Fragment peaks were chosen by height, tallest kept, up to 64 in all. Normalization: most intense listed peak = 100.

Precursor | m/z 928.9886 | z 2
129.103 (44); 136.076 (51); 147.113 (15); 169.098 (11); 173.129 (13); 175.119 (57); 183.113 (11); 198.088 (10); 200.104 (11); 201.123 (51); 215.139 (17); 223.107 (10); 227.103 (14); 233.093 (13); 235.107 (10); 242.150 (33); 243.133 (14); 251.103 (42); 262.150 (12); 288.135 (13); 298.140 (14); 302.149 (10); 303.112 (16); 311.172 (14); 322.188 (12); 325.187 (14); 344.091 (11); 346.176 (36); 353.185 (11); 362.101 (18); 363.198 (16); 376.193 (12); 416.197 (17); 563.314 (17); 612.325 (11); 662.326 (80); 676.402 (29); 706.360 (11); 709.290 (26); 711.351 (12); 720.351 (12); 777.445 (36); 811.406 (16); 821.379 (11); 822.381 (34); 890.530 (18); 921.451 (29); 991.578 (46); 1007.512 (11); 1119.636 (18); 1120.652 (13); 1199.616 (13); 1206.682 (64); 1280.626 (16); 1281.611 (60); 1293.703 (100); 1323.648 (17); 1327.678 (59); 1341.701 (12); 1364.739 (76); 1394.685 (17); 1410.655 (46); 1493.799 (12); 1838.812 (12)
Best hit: YSLQ(deam)ASSQTLTLTVTSR (prob. 80%) or YSLQASSQTLTLTVTSR selected as M+1 (prob. 15%)
The extra dalton could be deamidation or an isotope peak.
Identified fragments (best match): 175.12 is y_1, 262.15 is y_2, 363.20 is y_3, 563.31 is y_5, 676.40 is y_6, 777.45 is y_7, 890.53 is y_8, 991.58 is y_9, 1119.64 is y_10, 1206.68 is y_11, 1293.70 is y_12, 1364.74 is y_13, 1493.80 is y_14, 251.10 is b_2, 233.09 is b_2-H2O, 346.18 is b_3-H2O, 223.11 is a_2, 173.13 is internal-SL-CO, 183.11 is internal-SL-H2O, 201.12 is internal-SL, 215.14 is internal-TL, 243.13 is internal-LQ(deam), 136.08 is imm(Y)

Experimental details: In terms of species, the sample is from Homo sapiens. Experimental condition: material: colon mucosa biopsy; clinical group: rheumatoid arthritis, gastrointestinal healthy; method: label-free LC-MS/MS, Q Exactive Plus, positive DDA. Proteolytic enzyme: trypsin. Ion dissociation was performed by HCD.